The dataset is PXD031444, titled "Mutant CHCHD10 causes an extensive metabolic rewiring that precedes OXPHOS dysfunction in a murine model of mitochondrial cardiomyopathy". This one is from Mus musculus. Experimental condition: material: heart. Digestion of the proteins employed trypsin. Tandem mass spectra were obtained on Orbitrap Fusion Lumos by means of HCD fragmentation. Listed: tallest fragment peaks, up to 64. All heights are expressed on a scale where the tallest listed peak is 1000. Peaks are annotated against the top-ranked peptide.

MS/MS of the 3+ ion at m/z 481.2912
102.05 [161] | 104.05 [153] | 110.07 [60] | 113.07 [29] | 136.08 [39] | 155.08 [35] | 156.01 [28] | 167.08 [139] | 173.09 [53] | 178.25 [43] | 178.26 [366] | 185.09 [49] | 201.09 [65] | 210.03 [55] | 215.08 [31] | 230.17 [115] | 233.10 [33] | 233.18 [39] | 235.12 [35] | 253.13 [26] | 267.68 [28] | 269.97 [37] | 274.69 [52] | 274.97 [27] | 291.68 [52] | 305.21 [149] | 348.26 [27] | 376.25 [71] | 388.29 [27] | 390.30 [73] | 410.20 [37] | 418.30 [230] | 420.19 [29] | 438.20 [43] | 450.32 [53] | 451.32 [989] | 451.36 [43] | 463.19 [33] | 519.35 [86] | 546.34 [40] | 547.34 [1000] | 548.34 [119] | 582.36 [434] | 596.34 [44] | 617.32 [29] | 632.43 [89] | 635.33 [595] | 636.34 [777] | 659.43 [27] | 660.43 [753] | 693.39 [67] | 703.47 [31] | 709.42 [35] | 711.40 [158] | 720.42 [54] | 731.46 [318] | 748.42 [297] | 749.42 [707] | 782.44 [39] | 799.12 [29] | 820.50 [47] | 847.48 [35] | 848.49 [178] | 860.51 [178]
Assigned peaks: y1 +K(tmtpro) at 451.32, y2 +M at 582.36, y2++ at 291.68, y3 +E at 711.40, y4 +A at 782.44, b1 +(tmtpro)-L at 418.30, b2 +E at 547.34, b3 +L at 660.43, b4 +A at 731.46, b5 +E at 860.51, y3-H2O at 693.39, a1 at 390.30, a2 at 519.35, a3 at 632.43, a4 at 703.47, internal-AE-CO at 173.09, internal-AE at 201.09, immonium E at 102.05, immonium M at 104.05, cleaved tag at 305.21
First choice: (tmtpro)-LELAEMK(tmtpro)
Confidence: very high
Calculated mass: 1440.8507 Da; Mass error: +0.7 ppm; Share of listed intensity explained: 52%; Bond coverage: 6 of 6; Taxon: Mus musculus; Precursor neutral mass: 1440.852 Da; Stretches of unproven order: none